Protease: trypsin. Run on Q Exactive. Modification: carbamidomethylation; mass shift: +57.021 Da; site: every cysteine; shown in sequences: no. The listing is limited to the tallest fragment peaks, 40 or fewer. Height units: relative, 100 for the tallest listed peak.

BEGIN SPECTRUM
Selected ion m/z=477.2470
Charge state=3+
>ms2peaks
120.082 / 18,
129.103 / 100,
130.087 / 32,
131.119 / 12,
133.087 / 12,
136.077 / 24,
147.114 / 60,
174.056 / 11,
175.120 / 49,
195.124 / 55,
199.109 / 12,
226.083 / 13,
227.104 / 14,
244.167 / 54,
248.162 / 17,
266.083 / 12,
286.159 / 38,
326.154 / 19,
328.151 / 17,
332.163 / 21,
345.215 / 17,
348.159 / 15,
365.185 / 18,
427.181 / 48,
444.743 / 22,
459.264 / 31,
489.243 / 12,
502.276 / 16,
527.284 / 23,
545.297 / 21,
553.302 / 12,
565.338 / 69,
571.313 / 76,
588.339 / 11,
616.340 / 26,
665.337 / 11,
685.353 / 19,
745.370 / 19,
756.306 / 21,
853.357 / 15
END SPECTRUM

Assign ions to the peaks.
y1 +K (147.114) | y2 +P (244.167) | y3 +T (345.215) | y5 +PE (571.313) | y5²⁺ (286.159) | y6 +N (685.353) | b5 (545.297) | b6 +A (616.340) | b7 +E (745.370) | y1-H2O (129.103) | y1-NH3 (130.087) | y5-H2O (553.302) | b5-H2O (527.284) | a6 (588.339) | internal PET (328.151)

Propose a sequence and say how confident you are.
KVSETAENPETPK - very high

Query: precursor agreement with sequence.
That is an error of +6.7 ppm, since the calculated m/z is 477.2438.

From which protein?
U2 small nuclear ribonucleoprotein A' (U2A', P43333), residues 181 to 193; the same sequence is also encoded elsewhere (other genes: 2).